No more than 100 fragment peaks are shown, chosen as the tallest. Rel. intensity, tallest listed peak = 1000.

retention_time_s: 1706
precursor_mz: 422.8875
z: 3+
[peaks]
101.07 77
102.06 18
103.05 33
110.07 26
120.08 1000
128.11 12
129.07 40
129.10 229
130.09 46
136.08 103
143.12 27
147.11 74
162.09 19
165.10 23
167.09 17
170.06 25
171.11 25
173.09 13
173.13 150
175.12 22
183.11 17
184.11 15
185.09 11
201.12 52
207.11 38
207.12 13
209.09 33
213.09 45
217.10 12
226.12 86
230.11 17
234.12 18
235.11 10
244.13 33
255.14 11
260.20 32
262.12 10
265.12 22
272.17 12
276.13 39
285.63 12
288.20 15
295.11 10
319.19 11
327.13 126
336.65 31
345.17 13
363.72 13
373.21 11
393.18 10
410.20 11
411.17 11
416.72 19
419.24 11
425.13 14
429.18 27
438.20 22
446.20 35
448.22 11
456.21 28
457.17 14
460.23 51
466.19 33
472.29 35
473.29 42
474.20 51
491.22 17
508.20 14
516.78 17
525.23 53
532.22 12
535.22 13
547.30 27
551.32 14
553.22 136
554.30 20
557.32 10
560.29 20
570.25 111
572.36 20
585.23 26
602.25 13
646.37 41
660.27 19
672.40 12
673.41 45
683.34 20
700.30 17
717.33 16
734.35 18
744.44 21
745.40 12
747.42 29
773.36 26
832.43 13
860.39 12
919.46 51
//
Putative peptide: FSISSH[Carbamidomethyl]YQLK (prob. 0.75)
Fragment assignments: [(147.11, "y1 +K"), (260.20, "y2 +L"), (551.32, "y4 +YQ"), (745.40, "y5 +H[Carbamidomethyl]"), (373.21, "y5²⁺"), (832.43, "y6 +S"), (416.72, "y6²⁺"), (919.46, "y7 +S"), (460.23, "y7²⁺"), (516.78, "y8²⁺ +I"), (560.29, "y9²⁺ +S"), (235.11, "b2 +FS"), (129.10, "y1-H2O"), (130.09, "y1-NH3"), (217.10, "b2-H2O"), (207.11, "a2"), (532.22, "internal SSH[Carbamidomethyl]Y"), (101.07, "immonium Q"), (110.07, "immonium H"), (120.08, "immonium F"), (136.08, "immonium Y")]

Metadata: Enzymatic digestion was performed using trypsin. Run on Q Exactive HF-X.